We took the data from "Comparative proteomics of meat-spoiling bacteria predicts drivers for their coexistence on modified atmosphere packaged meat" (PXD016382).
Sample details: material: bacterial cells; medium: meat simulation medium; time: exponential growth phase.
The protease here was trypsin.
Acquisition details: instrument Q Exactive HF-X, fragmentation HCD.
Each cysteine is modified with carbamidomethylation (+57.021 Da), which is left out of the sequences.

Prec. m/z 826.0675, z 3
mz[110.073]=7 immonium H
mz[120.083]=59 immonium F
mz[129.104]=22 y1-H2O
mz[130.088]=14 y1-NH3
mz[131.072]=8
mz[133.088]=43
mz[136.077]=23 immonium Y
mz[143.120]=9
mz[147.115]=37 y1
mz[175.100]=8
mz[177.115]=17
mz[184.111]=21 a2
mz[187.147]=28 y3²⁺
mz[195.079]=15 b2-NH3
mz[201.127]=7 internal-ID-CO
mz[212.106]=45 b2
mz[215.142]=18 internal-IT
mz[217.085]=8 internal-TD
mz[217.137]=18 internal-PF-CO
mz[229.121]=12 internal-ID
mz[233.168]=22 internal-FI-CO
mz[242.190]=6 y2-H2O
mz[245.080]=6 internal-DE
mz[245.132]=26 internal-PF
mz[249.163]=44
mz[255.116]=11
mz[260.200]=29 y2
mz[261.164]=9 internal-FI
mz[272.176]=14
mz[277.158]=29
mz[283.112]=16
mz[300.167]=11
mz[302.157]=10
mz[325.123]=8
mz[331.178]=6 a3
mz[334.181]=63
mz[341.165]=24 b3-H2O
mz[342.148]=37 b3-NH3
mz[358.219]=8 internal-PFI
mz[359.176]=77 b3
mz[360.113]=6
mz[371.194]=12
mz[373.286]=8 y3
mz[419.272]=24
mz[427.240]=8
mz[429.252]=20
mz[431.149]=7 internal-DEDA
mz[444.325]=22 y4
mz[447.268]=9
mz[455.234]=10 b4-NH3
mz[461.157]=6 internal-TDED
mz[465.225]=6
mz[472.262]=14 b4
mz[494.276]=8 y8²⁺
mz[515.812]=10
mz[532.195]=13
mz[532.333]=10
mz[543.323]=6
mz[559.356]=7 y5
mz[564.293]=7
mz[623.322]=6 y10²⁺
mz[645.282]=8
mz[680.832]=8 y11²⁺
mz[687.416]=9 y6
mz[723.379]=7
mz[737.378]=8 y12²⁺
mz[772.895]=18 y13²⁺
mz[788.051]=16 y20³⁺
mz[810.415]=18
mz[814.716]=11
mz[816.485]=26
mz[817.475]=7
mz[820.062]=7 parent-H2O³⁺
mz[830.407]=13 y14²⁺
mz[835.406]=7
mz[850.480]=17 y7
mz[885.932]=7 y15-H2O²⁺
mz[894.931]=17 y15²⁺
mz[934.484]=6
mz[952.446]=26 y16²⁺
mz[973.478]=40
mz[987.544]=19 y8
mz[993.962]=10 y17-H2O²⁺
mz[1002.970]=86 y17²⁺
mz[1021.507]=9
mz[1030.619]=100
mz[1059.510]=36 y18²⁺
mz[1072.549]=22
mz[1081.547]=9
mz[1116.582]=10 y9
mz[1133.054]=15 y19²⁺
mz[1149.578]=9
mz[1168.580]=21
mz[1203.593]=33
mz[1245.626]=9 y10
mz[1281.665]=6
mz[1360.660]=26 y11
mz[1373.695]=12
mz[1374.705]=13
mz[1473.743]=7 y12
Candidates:
- NPFITDEDAIDEEHYQDALLK	99%
PTMs: none; Theoretical neutral mass: 2475.1442 Da; Explained intensity: 57%; Backbone bonds with an ion: 20 of 20; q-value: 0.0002; Neutral mass: 2475.181 Da
Probable second peptide in the scan: LYGIMVYSTCTITK (2+), giving b2 277.158, b3 334.181, b4 447.268, y6 723.379, y7 810.415, y8 973.478, y9 1072.549, y10 1203.593, y12 1373.695